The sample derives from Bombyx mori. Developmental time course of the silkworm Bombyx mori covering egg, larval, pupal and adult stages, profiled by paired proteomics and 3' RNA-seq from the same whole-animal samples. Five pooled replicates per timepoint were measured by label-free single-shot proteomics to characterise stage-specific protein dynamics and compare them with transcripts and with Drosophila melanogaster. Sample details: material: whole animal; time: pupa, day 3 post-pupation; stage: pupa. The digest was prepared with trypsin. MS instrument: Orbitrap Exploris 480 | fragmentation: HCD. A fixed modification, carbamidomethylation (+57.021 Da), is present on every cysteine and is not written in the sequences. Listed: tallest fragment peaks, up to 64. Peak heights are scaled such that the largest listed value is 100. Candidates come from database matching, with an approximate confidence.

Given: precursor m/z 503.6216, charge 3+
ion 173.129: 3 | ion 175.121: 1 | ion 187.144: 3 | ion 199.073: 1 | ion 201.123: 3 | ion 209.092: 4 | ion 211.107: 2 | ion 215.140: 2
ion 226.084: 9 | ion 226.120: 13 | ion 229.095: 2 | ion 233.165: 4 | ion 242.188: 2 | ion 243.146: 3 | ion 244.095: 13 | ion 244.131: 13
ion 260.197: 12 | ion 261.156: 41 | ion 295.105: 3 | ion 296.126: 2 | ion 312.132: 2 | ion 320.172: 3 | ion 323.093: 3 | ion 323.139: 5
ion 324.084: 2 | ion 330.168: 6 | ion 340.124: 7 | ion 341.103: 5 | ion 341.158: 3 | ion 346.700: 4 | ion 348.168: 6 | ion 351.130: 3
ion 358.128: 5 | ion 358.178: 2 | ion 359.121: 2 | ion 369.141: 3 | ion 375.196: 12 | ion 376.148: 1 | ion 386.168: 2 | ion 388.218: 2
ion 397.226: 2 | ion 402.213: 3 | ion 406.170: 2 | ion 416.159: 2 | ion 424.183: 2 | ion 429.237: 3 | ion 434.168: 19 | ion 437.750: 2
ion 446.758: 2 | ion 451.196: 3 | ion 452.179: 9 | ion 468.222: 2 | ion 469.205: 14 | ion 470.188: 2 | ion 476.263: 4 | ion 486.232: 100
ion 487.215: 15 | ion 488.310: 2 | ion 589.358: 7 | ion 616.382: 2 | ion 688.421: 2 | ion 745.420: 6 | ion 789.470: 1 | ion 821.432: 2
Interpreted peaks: {"y2": 260.197, "y4": 488.310, "y5": 589.358, "y6": 688.421, "y7": 789.470, "b2": 211.107, "b3": 348.168, "b4": 476.263, "b7": 821.432, "y2-H2O": 242.188, "b7-H2O^2": 402.213, "a3": 320.172}
Assignment: LN(-17.03)HKPFTVTIDIK
Chance of being right: 40%
Precursor neutral mass: 1507.843 Da